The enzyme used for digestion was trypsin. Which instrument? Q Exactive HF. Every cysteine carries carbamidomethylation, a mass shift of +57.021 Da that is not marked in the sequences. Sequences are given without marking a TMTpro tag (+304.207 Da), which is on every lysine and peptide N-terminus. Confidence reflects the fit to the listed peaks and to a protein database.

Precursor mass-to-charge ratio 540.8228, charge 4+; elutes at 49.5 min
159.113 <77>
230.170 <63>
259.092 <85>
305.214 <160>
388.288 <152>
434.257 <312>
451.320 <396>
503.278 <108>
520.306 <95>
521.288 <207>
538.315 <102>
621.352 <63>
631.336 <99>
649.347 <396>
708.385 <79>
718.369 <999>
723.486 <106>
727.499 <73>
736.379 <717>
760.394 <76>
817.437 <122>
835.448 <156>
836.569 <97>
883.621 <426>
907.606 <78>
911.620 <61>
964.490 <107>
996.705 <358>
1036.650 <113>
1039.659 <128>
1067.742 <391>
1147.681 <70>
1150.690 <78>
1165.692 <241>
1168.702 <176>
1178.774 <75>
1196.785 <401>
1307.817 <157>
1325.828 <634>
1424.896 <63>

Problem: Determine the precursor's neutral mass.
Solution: It is 2159.262 Da, since (m/z − 1.00728) × 4 gives that value.

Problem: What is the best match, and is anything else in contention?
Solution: {"ESQSVEEALKK": 0.99}

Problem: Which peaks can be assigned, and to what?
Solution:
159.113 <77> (?)
230.170 <63> (?)
259.092 <85> (int(EE))
305.214 <160> (intact tag)
388.288 <152> (?)
434.257 <312> (b1)
451.320 <396> (y1)
503.278 <108> (b2-H2O)
520.306 <95> (?)
521.288 <207> (b2)
538.315 <102> (?)
621.352 <63> (a3)
631.336 <99> (b3-H2O)
649.347 <396> (b3)
708.385 <79> (a4)
718.369 <999> (b4-H2O)
723.486 <106> (?)
727.499 <73> (?)
736.379 <717> (b4)
760.394 <76> (?)
817.437 <122> (b5-H2O)
835.448 <156> (b5)
836.569 <97> (?)
883.621 <426> (y2)
907.606 <78> (?)
911.620 <61> (?)
964.490 <107> (b6)
996.705 <358> (y3)
1036.650 <113> (?)
1039.659 <128> (?)
1067.742 <391> (y4)
1147.681 <70> (?)
1150.690 <78> (?)
1165.692 <241> (?)
1168.702 <176> (?)
1178.774 <75> (y5-H2O)
1196.785 <401> (y5)
1307.817 <157> (y6-H2O)
1325.828 <634> (y6)
1424.896 <63> (y7)

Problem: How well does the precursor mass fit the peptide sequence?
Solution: The expected m/z is 540.8228, making the error +0.1 ppm.

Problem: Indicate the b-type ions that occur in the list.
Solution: b1, b2, b3, b4, b5 and b6.

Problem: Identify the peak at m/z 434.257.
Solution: At m/z 434.257 the ion is b1, which denotes the first residue (E), charge 1+.